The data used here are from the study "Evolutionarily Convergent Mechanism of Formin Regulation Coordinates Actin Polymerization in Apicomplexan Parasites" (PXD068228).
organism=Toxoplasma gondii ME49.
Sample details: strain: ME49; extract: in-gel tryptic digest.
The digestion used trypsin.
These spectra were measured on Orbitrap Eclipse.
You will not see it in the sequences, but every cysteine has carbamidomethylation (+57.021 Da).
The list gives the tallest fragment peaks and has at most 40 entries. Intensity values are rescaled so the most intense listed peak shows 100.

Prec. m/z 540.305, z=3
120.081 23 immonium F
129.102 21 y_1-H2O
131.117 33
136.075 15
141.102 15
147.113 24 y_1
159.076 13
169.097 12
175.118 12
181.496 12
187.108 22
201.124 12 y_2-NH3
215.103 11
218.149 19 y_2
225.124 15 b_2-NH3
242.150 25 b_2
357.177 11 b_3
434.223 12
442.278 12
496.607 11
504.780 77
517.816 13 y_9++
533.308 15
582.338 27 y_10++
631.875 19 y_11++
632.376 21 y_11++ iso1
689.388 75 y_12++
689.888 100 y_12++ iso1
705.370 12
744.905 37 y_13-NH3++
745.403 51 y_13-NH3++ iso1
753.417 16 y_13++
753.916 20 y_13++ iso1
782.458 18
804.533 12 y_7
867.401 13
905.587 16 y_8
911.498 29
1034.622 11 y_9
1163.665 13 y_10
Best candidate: LQDVEETFAK[+42.0470]VVAK
Estimated confidence: 85%
Mods: trimethylation on K10; Bonds covered: 9 of 13; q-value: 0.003; Organism: Toxoplasma gondii; Neutral mass: 1617.893 Da